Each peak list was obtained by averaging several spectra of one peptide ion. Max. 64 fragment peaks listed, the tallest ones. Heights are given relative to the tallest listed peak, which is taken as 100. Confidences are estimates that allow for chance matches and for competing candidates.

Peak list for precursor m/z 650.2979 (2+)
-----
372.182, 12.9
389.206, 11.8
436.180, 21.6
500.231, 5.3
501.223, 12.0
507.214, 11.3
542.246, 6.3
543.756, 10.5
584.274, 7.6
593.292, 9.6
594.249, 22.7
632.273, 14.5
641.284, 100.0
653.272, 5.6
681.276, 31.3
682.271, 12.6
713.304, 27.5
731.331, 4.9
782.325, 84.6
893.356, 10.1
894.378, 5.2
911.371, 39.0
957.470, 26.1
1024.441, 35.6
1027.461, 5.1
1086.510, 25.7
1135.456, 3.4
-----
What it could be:
  QFLETSSAC[Carbamidomethyl]EK (99%)
Modifications: carbamidomethylation on C9 | Intensity explained: 73% | Bonds covered: 7 of 10 | Order not fixed by the main ion series: Q1-L3, E10-K11
Explained peaks: [(436.18, "y3"), (507.21, "y4"), (594.25, "y5"), (681.28, "y6"), (782.33, "y7"), (911.37, "y8"), (389.21, "b3"), (1024.44, "b9"), (893.36, "y8-H2O"), (372.18, "b3-NH3"), (501.22, "b4-NH3"), (1135.46, "b10-H2O"), (641.28, "prec-H2O++"), (682.27, "y6 M+1")]

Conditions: The sample derives from Zea mays. Ion dissociation was performed by CID.